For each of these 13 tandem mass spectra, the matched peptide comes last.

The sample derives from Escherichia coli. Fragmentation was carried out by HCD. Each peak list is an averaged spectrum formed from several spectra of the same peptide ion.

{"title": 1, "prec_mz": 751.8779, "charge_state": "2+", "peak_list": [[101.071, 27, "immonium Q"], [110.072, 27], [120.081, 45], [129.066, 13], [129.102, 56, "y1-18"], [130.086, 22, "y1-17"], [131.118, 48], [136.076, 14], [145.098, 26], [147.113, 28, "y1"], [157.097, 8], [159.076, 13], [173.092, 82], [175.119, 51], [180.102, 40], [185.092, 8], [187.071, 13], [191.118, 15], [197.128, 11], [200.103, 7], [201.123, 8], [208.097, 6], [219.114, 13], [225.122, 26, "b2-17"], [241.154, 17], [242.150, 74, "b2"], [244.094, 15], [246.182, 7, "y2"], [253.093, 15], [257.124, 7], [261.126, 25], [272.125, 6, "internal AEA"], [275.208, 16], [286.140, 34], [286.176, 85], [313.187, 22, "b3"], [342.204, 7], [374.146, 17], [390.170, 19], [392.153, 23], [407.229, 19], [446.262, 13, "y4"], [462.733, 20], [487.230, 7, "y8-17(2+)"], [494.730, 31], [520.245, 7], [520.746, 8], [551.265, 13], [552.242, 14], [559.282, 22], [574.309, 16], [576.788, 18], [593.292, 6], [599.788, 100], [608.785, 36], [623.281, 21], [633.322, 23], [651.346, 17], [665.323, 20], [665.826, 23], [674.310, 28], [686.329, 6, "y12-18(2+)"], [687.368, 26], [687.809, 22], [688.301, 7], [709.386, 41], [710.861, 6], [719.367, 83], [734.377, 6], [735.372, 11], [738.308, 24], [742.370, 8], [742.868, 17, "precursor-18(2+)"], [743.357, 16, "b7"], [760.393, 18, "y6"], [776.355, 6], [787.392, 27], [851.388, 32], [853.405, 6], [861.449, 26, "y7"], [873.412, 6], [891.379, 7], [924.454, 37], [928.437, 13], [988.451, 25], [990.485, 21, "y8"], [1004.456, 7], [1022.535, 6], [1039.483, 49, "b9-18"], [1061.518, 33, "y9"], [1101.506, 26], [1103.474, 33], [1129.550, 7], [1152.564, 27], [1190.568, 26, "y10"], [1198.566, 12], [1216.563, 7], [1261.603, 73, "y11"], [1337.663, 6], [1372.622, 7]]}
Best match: LQAEAETWQEAVK
Chance of being right: 0.99
Intensity explained: 25%
Protein: Ascorbate-specific PTS system EIIA component (ulaC, P69820)
Species: Escherichia coli

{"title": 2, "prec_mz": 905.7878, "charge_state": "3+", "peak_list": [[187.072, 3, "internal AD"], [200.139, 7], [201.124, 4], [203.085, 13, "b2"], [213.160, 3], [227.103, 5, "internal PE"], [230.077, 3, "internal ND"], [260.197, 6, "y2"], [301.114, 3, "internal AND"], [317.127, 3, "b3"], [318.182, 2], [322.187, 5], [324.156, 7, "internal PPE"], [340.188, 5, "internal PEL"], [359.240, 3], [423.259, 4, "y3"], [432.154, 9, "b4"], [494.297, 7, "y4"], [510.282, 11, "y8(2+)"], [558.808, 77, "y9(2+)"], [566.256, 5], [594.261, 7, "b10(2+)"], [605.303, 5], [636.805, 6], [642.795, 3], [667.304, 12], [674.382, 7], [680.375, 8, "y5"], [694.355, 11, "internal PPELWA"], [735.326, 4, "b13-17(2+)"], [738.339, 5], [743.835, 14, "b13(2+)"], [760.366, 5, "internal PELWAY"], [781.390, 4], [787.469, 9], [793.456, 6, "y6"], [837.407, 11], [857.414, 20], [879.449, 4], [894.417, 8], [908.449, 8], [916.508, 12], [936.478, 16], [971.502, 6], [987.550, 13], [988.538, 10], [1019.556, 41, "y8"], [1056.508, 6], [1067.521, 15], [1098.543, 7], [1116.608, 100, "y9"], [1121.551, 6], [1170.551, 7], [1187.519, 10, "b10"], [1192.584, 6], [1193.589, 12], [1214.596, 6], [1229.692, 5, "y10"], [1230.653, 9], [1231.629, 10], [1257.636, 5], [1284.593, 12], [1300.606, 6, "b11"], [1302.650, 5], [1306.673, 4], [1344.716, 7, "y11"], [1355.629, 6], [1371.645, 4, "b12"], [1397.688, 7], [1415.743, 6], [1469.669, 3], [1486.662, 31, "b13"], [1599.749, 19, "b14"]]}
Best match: MANDFQITHELADLPPELWAYLK
Chance of being right: 0.99
Intensity explained: 58%
Protein: Acyl-coenzyme A dehydrogenase (fadE, Q47146)
Species: Escherichia coli

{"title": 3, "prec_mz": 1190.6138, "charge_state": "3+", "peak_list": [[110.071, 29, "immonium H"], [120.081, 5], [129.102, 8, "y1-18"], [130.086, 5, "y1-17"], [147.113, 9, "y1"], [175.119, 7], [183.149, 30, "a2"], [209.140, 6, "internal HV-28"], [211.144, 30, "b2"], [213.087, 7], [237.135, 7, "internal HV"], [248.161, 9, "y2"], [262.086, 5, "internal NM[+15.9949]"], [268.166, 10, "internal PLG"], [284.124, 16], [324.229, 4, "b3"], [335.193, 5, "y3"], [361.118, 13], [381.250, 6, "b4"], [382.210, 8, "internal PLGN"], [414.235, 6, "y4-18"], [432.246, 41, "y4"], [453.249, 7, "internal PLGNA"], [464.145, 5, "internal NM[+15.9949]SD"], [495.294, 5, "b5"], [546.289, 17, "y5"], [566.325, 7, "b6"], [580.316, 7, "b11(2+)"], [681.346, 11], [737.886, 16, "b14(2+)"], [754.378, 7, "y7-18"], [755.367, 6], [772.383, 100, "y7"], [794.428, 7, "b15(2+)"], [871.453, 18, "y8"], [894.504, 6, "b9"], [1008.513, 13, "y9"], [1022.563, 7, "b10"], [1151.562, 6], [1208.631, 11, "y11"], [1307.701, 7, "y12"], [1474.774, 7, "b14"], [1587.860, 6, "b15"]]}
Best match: LPLGNATQVQHLSDLLNM[+15.9949]SDVVSLHVPENPSTK
Chance of being right: 0.99
Intensity explained: 87%
Protein: D-3-phosphoglycerate dehydrogenase (serA, P0A9T0)
Species: Escherichia coli

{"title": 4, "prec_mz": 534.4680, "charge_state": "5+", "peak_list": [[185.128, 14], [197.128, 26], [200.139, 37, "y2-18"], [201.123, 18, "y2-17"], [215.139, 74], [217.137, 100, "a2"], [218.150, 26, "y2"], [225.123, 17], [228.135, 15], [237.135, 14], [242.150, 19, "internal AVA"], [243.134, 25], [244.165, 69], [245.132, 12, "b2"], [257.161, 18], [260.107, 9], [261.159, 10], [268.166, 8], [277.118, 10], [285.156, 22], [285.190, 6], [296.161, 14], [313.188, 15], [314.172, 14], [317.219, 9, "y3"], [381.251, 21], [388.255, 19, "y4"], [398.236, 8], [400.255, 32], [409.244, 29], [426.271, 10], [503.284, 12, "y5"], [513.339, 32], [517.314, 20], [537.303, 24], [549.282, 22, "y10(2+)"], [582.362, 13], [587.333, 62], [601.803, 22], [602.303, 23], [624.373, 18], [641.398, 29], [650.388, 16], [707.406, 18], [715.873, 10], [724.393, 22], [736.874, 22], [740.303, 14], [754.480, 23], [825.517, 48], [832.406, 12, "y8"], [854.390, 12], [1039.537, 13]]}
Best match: MIMQVHDELVFEVHKDDVDAVAK
Chance of being right: 0.90
Intensity explained: 24%
Protein: DNA polymerase I (polA, P00582)
Species: Escherichia coli

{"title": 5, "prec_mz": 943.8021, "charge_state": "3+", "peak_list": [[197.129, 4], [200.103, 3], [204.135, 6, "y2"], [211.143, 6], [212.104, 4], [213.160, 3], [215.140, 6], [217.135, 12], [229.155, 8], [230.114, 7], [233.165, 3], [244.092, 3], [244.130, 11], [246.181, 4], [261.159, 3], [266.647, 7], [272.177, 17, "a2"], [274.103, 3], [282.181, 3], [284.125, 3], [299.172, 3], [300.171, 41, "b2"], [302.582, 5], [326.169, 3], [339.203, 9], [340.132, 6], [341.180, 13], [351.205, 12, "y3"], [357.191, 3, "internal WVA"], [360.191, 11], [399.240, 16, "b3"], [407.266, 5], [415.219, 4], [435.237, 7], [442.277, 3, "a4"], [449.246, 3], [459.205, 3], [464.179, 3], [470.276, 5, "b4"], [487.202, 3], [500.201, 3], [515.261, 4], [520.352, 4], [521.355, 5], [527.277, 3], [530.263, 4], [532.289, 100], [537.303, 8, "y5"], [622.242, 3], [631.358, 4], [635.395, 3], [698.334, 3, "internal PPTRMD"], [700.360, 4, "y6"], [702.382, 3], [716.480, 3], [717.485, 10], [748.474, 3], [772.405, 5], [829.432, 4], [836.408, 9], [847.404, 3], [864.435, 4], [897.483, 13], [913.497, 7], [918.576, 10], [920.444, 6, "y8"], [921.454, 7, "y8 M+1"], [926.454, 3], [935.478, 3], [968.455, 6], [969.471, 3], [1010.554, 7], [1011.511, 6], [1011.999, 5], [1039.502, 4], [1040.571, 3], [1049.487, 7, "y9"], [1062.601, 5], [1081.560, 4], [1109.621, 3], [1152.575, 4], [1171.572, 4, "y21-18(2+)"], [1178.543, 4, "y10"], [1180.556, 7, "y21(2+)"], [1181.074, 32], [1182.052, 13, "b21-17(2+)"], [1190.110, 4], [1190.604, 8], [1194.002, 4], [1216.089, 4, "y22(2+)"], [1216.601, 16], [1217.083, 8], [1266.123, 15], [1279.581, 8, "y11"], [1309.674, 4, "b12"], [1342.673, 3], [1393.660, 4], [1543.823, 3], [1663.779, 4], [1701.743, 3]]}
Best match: LWVAPPTRMDAAQLTEEGYYSVFGK
Chance of being right: 0.99
Intensity explained: 25%
Protein: Aconitate hydratase B (acnB, P36683)
Species: Escherichia coli

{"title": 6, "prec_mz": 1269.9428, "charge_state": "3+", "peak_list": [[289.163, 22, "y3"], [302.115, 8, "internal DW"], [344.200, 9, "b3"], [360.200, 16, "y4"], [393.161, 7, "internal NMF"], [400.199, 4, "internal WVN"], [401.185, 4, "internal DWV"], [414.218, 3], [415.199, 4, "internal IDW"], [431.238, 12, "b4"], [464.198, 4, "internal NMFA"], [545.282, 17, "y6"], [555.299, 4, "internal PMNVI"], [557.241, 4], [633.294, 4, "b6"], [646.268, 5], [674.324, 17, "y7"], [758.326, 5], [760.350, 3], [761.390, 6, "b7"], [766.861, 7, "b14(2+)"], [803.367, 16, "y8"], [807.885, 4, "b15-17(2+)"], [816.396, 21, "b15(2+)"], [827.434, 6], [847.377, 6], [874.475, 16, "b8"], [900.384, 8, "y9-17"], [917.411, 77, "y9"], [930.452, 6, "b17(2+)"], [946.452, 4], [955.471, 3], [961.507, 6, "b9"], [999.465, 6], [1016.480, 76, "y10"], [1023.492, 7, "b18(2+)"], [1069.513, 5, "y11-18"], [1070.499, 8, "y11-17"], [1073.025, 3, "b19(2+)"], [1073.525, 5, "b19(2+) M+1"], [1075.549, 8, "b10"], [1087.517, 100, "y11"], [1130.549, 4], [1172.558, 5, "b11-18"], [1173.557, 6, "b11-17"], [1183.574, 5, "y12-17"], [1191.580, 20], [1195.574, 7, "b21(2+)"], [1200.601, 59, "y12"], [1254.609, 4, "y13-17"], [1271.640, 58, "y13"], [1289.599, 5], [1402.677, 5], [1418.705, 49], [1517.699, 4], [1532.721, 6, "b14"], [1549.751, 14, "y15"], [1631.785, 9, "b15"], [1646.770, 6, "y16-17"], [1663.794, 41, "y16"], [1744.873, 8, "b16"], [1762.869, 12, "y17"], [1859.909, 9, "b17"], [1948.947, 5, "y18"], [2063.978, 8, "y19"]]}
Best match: MLVSSDKLSNDPMNVIDWVNMFALAVNEENAAGGR
Chance of being right: 0.99
Intensity explained: 85%
Protein: L-serine dehydratase 1 (sdaA, P16095)
Species: Escherichia coli

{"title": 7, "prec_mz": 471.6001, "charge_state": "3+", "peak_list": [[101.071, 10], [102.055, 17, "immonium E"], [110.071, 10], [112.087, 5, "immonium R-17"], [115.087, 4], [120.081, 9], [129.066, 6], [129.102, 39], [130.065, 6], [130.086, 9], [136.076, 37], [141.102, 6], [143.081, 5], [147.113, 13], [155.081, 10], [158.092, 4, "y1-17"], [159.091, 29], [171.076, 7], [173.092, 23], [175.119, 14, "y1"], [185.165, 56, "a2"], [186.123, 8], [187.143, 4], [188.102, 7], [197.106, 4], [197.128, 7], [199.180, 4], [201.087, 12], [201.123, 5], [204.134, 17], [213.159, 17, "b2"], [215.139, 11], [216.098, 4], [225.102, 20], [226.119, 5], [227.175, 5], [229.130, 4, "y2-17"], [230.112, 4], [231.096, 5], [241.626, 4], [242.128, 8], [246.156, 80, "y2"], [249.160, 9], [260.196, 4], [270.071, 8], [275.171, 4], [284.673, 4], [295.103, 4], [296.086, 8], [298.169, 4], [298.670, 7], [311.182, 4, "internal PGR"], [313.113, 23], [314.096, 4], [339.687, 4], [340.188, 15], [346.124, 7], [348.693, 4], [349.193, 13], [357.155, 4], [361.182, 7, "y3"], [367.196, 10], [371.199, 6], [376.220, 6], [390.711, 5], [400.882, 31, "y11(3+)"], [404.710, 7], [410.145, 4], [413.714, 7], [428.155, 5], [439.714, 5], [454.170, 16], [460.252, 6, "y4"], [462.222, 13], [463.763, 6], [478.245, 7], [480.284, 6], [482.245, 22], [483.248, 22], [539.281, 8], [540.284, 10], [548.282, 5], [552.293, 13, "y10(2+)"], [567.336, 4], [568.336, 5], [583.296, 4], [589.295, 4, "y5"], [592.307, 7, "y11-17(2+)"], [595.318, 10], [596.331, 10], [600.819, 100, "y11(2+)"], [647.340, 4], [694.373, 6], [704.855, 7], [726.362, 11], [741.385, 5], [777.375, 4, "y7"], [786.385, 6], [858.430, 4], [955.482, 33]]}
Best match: LVPGRISTEVDAR
Chance of being right: 0.99
Intensity explained: 33%
Protein: Transaldolase B (talB, P0A870)
Species: Escherichia coli

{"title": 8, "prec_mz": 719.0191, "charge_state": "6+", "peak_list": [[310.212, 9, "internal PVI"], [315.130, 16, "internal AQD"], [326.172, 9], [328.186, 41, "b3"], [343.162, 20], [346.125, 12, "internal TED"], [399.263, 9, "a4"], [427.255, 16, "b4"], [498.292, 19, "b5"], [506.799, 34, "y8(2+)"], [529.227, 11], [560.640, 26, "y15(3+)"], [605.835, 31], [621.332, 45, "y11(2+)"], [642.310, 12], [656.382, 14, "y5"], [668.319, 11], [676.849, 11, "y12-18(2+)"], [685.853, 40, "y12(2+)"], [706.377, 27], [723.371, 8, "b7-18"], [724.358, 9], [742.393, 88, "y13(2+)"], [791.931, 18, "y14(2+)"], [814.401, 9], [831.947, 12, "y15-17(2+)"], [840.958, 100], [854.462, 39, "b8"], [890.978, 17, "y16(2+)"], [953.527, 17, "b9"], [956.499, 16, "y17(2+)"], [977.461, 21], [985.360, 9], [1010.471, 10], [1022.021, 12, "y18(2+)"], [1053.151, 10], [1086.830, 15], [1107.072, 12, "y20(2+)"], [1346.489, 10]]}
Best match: LVDVAQDLVVTEDDC[+57.0215]GTHEGIMMTPVIEGGDVKEPLRDR
Chance of being right: 0.90
Intensity explained: 63%
Protein: DNA-directed RNA polymerase subunit beta' (rpoC, P0A8T7)
Species: Escherichia coli

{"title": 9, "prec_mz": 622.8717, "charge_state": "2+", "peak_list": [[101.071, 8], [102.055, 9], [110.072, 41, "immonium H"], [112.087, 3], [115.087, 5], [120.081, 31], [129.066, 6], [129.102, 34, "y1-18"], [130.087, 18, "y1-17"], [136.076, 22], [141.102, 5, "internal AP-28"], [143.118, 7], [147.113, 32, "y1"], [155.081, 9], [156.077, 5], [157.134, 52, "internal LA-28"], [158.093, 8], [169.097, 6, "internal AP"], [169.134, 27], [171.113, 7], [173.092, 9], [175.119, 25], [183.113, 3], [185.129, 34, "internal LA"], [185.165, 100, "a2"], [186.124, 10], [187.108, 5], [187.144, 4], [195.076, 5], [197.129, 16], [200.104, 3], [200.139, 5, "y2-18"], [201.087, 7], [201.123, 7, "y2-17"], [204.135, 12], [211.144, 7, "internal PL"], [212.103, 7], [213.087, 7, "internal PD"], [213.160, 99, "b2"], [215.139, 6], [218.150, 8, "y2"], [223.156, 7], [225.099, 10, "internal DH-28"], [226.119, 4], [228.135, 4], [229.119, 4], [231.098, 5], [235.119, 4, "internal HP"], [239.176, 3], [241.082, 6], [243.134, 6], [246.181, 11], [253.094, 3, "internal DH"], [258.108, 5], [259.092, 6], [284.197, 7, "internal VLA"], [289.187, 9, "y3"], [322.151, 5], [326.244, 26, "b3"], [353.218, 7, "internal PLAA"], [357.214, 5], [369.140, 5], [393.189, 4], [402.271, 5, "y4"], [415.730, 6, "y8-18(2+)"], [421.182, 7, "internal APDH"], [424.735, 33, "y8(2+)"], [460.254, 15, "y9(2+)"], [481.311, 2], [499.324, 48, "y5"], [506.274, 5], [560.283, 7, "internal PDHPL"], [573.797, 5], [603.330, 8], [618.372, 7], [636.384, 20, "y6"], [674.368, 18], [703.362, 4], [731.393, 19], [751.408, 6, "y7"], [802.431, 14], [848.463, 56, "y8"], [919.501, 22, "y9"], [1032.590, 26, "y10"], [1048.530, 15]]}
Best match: LVLAPDHPLAAK
Chance of being right: 0.99
Intensity explained: 64%
Protein: HTH-type transcriptional regulator MetR (metR, P0A9F9)
Species: Escherichia coli

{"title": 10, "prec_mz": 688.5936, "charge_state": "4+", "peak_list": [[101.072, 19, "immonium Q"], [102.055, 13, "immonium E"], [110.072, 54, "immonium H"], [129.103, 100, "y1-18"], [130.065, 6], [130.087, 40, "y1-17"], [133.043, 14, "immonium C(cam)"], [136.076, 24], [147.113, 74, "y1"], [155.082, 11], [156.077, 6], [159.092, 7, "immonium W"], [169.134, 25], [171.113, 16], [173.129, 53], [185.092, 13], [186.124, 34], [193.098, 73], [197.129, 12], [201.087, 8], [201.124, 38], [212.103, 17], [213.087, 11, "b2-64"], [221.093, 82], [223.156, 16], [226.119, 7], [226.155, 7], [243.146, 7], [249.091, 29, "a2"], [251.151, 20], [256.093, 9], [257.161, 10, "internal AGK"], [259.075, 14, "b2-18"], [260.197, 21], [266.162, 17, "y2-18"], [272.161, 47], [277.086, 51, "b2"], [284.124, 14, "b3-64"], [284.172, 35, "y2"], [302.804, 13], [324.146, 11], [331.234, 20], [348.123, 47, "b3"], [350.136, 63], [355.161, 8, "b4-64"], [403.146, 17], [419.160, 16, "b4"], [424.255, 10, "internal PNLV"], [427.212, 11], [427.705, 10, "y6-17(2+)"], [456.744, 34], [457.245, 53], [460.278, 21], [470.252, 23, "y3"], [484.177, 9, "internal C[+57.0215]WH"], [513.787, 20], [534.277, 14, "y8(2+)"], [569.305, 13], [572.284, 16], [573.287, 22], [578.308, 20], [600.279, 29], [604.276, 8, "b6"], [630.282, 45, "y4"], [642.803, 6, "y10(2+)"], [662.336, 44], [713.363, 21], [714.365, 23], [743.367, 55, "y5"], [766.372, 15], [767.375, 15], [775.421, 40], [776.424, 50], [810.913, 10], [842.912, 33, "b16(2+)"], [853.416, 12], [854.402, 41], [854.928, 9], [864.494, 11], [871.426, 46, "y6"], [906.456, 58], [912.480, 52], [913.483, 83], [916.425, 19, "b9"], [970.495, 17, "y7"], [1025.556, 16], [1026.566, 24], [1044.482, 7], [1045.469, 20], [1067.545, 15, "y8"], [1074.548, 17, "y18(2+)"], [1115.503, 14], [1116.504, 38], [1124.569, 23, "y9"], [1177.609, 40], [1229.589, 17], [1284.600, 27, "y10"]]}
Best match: M[+15.9949]EAAGKPTNKPNLVC[+57.0215]GPVQIC[+57.0215]WHK
Chance of being right: 0.99
Intensity explained: 38%

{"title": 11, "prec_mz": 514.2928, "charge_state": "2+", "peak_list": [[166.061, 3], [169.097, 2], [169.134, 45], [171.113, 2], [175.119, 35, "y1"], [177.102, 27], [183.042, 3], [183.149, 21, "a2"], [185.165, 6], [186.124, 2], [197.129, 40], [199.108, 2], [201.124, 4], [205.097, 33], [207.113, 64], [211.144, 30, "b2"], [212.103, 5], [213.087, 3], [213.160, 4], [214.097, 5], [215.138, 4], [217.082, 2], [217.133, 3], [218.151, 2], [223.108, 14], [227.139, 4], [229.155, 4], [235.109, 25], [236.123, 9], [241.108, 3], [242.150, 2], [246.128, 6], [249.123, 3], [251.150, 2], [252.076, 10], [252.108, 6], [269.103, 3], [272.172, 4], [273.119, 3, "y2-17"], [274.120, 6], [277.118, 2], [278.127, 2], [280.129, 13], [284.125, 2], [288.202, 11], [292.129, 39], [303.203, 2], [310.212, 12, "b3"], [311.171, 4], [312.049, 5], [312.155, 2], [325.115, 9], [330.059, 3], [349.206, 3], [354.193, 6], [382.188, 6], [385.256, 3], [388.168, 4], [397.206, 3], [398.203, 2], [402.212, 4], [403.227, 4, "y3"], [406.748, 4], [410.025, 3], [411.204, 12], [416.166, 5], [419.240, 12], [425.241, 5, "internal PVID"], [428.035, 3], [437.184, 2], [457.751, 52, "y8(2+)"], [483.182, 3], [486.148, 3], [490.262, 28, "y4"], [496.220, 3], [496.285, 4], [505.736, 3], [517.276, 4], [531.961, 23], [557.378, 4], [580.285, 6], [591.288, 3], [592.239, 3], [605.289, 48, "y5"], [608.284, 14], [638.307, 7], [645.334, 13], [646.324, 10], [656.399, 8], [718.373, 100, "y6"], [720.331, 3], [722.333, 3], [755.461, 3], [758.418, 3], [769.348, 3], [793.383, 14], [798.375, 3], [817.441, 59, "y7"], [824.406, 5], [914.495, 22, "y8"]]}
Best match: LPVIDSLDR
Chance of being right: 0.99
Intensity explained: 38%
Protein: Protein GrpE (grpE, P09372)
Species: Escherichia coli

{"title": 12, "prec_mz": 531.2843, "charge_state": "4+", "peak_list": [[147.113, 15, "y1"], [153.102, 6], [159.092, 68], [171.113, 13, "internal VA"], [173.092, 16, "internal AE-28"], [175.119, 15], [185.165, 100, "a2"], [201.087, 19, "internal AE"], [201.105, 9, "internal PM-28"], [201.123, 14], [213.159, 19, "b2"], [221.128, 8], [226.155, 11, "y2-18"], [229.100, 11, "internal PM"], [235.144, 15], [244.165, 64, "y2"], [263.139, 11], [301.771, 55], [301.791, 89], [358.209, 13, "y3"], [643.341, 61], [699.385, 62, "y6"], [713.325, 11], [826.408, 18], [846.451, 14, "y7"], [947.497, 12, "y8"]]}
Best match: LVAEFHDLIHTFPMLNPK
Chance of being right: 0.90
Intensity explained: 50%
Protein: Multifunctional CCA protein (cca, P06961)
Species: Escherichia coli

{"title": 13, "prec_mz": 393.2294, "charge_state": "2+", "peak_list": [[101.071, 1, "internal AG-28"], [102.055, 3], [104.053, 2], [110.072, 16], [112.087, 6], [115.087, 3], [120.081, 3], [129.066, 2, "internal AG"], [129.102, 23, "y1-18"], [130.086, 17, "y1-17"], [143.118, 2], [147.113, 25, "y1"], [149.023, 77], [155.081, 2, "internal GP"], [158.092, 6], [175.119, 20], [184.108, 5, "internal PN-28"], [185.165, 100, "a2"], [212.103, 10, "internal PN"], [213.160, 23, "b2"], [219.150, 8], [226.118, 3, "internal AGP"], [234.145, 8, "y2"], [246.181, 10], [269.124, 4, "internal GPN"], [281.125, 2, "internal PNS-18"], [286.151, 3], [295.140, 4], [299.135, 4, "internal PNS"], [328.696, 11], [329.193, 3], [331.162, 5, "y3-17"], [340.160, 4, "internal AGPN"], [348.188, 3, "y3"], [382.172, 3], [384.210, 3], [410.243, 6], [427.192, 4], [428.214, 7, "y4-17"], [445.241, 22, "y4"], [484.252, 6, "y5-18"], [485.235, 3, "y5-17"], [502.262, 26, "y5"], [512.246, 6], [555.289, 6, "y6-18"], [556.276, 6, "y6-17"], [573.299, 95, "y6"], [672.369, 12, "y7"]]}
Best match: LVAGPNSK
Chance of being right: 0.99
Intensity explained: 68%
Protein: Ribosomal RNA small subunit methyltransferase A (rsmA, P06992)
Species: Escherichia coli